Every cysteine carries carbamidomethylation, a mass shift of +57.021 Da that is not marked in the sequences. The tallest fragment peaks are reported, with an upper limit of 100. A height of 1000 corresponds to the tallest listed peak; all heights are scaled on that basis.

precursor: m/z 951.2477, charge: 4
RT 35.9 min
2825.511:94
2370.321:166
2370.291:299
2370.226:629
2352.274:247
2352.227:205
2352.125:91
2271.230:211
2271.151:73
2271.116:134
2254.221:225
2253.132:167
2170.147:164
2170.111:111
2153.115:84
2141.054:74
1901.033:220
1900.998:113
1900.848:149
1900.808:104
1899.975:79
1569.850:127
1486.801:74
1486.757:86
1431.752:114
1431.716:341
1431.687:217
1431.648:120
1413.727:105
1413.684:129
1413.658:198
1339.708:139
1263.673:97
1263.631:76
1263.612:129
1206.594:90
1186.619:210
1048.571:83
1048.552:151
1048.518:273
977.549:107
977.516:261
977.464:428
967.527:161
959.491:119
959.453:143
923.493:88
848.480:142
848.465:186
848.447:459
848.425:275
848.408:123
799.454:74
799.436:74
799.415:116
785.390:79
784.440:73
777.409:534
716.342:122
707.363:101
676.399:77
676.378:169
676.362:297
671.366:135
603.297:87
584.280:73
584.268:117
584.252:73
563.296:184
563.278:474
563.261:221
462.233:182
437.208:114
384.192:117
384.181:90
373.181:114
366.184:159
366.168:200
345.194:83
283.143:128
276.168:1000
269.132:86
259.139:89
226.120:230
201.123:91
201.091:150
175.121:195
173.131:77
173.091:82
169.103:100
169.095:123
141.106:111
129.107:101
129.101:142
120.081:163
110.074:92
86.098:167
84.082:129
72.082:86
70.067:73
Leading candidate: VTGTGPTGKPAPAGFFTLGADKVTVPAGGTAEATLTADTR (90%)
Modified residues: none
Calculated mass: 3800.9585 Da
Error: +0.8 ppm
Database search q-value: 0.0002
Protein match: Peptidase S8 and S53, subtilisin, kexin, sedolisin (SGL43_05262, A0ABM9H3L1)
Organism: Streptomyces globisporus
Order taken from the database: V1-T2, G3-K9, P10-A11, P12-F15, T17-V25, P26-A27, G29-T30, A37-D38
Assigned peaks:
  70.067 imm P
  72.082 imm V
  84.082 imm K-NH3
  86.098 imm L/I
  120.081 imm F
  173.131 a2
  175.121 y1
  201.123 b2
  226.120 internal-PAG
  259.139 y2-NH3
  276.168 y2
  373.181 y3-H2O
  462.233 y4
  563.278 y5
  676.362 y6
  707.363 y15-H2O²⁺
  777.409 y7
  799.436 b9
  848.447 y8
  959.491 y9-H2O
  967.527 b11
  1048.518 y10
  1206.594 y12
  1263.612 y13
  1339.708 b15
  1413.684 y15-H2O
  1431.716 y15
  1486.757 b16
  2153.115 b23-H2O
  2254.221 b24-H2O
  2825.511 b31

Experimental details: The sample comes from Streptomyces globisporus. Sample details: material: mycelium; setting: rhizosphere isolate of wild medicinal plants; medium: ISP-4 broth; time: 3 days growth; extract: intracellular proteins, tryptic digest. Digestion was done with trypsin. Instrument for these spectra: TripleTOF 5600.